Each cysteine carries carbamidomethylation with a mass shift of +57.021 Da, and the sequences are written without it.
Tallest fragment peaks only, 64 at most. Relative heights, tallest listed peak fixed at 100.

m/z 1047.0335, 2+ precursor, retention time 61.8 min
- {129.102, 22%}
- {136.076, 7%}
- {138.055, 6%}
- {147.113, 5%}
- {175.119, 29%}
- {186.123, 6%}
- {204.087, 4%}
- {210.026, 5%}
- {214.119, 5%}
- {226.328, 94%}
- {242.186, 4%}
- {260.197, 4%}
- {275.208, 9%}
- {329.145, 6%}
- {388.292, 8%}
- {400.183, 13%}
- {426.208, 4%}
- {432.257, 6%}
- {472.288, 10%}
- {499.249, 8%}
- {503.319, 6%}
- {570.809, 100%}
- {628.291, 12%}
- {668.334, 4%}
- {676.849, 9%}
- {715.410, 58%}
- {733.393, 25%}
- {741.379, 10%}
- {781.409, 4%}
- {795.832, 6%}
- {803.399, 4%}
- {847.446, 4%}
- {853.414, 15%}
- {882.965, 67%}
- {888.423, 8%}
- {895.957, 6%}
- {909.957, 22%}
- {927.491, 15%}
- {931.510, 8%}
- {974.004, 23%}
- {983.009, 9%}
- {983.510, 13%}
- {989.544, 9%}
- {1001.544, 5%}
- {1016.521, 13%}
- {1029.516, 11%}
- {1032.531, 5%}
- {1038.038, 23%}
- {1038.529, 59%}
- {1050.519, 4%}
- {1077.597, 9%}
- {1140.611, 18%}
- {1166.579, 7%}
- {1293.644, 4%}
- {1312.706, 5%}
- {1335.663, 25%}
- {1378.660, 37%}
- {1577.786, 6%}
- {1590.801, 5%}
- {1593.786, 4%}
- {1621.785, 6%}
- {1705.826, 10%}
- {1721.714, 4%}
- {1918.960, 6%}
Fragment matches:
- y(11)++, 570.809
- y(17)++, 882.965
- precursor-NH3++, 1038.529
- y(7), 715.410
- b(13), 1378.660
- y(1), 175.119
- y(14)++, 733.393
- y(13)-NH3, 1335.663
- precursor-H2O++, 1038.038
- y(11), 1140.611
- y(9), 927.491
- b(4), 400.183
- b(6), 628.291
- b(7), 741.379
- y(4), 472.288
- y(13)++, 676.849
- b(5), 499.249
- b(11), 1166.579
- a(2), 186.123
- b(16), 1621.785
- b(3), 329.145
- b(19), 1918.960
- y(15)-NH3, 1577.786
- b(2), 214.119
- internal PDGR, 426.208
- y(13)-NH3++, 668.334
- a(16), 1593.786
- y(16)++, 847.446
Match: NVDAVEIPDGRPDSGVPSLR
Confidence: 99%
Molecular formula: C88H145N27O32
Precursor mass error: -1.2 ppm
Intensity explained: 60%
Cleavages seen: 11 of 19
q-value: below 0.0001
Stretches of unproven order: N1-V2, P8-D9, G10-R11, P12-D13, S14-V16, P17-L19

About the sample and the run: Sample source (organism): Rattus norvegicus. Digestion: trypsin. Instrument: Orbitrap Exploris 480.